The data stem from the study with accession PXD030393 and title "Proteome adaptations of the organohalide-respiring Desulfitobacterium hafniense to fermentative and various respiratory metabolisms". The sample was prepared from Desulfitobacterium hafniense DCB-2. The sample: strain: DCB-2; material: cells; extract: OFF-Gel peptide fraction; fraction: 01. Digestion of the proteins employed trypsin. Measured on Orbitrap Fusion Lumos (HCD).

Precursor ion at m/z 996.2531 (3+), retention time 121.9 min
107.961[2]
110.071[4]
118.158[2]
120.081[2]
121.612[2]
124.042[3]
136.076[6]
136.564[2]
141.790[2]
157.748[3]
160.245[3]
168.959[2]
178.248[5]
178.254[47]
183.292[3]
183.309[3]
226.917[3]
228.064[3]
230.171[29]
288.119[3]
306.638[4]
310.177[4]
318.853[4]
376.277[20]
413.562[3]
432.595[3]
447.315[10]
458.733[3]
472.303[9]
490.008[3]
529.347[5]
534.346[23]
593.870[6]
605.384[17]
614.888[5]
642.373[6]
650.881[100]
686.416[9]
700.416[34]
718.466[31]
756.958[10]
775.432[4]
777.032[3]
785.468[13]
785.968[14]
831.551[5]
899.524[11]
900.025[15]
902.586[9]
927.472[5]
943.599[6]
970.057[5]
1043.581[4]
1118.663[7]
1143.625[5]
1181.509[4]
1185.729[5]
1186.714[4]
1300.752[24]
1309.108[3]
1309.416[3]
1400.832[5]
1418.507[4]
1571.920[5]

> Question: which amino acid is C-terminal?
Residue: lysine (K).

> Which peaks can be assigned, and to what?
- y1+ +K[TMT6plex], 376.28
- y2+ +A, 447.32
- y3+ +S, 534.35
- y4+ +A, 605.38
- y5+ +L, 718.47
- y6+ +I, 831.55
- y7+ +A, 902.59
- y9+ +SE, 1118.66
- b4+, 943.60
- b4++, 472.30
- b6+ +IE, 1185.73
- b7+ +D, 1300.75
- b7++, 650.88
- b8++ +V, 700.42
- b9++ +I, 756.96
- b10++ +G, 785.47
- b12++ +LD, 899.52
- b7-NH3++, 642.37
- int(ASE), 288.12
- whole tag, 230.17
- b10++ isotope, 785.97
- b12++ isotope, 900.03

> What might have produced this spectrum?
[TMT6plex]-VK[TMT6plex]QEIEDVIGLDASEAILASAK[TMT6plex] (almost certain)

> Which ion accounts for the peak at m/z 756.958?
Ion b9++ is the peak at m/z 756.958: the first 9 residues (VKQEIEDVI), charge 2+.